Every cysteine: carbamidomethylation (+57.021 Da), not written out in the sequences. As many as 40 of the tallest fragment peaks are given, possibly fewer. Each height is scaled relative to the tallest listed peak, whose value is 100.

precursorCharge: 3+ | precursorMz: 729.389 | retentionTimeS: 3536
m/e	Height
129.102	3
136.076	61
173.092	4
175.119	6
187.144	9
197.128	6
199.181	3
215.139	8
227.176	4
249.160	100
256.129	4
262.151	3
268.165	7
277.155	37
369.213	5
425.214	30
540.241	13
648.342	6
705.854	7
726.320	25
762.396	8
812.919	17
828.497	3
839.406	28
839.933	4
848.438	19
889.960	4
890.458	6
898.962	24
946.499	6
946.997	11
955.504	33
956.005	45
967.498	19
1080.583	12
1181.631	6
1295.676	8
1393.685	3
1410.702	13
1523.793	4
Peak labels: 175.119: y1 +R, 262.151: y2 +S, 425.214: y3 +Y, 540.241: y4 +D, 726.320: y5 +W, 839.406: y6 +L, 967.498: y7 +K, 1080.583: y8 +L, 1181.631: y9 +T, 1295.676: y10 +N, 648.342: y10++, 1410.702: y11 +D, 705.854: y11++, 1523.793: y12 +L, 762.396: y12++, 812.919: y13++ +T, 848.438: y14++ +A, 898.962: y15++ +T, 955.504: y16++ +L, 277.155: b2 +YI, 1393.685: y11-NH3, 889.960: y15-H2O++, 946.499: y16-H2O++, 946.997: y16-NH3++, 249.160: a2, 173.092: internal TA, 187.144: internal LT-CO, 197.128: internal LT-H2O, 199.181: internal IL-CO, 215.139: internal LT, 227.176: internal IL, 136.076: imm Y, 890.458: y15-H2O++ isotope, 956.005: y16++ isotope
Proposed sequence: YILTATLDNTLKLWDYSR
Estimated confidence: secure
Mods: none
Elemental formula: C101H156N24O30
Calculated monoisotopic mass: 2185.1419 Da
Explained intensity: 96%
Bond coverage: 16 of 17
Precursor neutral mass: 2185.145 Da
Residues the ladder does not order: Y1-I2

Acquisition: The sample material stems from Homo sapiens. Digested with trypsin. Fragmentation mode: HCD.